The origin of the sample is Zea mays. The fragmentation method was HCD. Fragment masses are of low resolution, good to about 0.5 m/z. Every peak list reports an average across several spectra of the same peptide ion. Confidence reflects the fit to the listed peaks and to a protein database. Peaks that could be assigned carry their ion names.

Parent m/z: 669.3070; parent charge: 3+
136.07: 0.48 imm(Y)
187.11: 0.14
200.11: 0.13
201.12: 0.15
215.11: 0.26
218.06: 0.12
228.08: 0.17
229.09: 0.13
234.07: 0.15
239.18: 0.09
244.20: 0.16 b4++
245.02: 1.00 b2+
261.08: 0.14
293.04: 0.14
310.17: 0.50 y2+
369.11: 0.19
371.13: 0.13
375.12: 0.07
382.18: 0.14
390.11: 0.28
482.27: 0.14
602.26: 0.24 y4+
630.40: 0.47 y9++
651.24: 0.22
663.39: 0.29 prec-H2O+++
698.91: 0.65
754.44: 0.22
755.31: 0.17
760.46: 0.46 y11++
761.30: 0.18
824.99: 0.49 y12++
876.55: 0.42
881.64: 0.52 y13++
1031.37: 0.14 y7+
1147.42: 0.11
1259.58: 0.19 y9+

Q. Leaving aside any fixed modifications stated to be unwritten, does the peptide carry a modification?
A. Nope.

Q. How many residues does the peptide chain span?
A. 15 amino acid residues.

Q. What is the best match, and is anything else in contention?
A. DELEFLLDHEYYEYK
Estimated confidence: high

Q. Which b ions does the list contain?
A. b2 and b4.